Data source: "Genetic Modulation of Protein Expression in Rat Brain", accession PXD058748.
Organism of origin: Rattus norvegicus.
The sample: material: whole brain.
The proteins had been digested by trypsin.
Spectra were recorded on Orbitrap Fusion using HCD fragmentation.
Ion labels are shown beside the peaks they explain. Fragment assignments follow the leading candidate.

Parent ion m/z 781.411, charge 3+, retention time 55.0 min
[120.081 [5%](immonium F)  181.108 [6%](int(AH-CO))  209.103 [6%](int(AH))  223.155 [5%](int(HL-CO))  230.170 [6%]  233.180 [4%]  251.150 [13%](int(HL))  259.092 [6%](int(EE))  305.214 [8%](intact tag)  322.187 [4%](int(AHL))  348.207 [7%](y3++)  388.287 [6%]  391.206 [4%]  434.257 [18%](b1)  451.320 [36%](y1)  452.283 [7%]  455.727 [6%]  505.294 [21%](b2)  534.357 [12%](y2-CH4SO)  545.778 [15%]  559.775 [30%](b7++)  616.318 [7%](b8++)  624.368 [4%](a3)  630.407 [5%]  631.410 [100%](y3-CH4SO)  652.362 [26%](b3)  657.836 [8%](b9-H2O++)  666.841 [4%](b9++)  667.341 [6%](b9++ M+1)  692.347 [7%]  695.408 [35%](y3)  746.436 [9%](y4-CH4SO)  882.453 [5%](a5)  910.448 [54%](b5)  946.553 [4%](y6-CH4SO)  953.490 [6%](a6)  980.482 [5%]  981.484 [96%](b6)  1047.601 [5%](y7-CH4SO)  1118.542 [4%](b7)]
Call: [TMTpro]-EAFEEAHLTSLDPM[Oxidation]K[TMTpro]
Estimated probability: 99%
Elemental formula: C91[13C]14H166N20[15N]4O33S
Intensity explained: 90%
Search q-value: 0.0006
Neutral mass: 2341.211 Da
Residues whose order the peaks leave open: S10-D12, P13-M14